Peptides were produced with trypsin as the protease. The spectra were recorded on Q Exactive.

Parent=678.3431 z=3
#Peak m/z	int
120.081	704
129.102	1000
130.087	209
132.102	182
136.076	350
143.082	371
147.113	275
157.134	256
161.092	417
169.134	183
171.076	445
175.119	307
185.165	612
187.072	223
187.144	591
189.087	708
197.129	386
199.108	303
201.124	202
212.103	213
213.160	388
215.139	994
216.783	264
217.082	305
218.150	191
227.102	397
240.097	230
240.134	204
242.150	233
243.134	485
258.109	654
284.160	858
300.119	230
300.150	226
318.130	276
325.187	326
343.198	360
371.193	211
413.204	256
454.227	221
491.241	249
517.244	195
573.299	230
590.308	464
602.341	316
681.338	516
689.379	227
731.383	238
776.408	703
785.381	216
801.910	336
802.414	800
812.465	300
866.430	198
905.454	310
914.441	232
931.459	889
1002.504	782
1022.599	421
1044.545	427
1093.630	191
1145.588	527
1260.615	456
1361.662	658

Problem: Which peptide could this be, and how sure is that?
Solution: STIEGAITDTIEAERNNAK
Est. probability: 99%

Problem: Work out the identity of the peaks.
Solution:
| m/z | ion |
|---|---|
| 129.102 | y1-H2O |
| 931.459 | y8 |
| 284.160 | b3-H2O |
| 802.414 | y7 |
| 189.087 | b2 |
| 1361.662 | y12 |
| 258.109 | int. EGA |
| 1145.588 | y10 |
| 681.338 | y12 2+ |
| 1260.615 | y11 |
| 171.076 | b2-H2O |
| 1044.545 | y9 |
| 161.092 | a2 |
| 343.198 | int. GAIT |
| 801.910 | y15 2+ |
| 602.341 | y5 |
| 318.130 | int. TDT |
| 147.113 | y1 |
| 413.204 | b4-H2O |
| 731.383 | y6 |
| 242.150 | int. GAI |
| 914.441 | y8-NH3 |
| 300.119 | int. TDT-H2O |
| 573.299 | y10 2+ |
| 240.097 | int. EGA-H2O |
| 785.381 | y7-NH3 |
| 371.193 | int. IEGA |
| 130.087 | y1-NH3 |
| 201.124 | y2-NH3 |
| 866.430 | y16 2+ |
| 218.150 | y2 |

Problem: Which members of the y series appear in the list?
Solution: y1, y2, y5, y6, y7, y8, y9, y10, y11, y12, y15 and y16.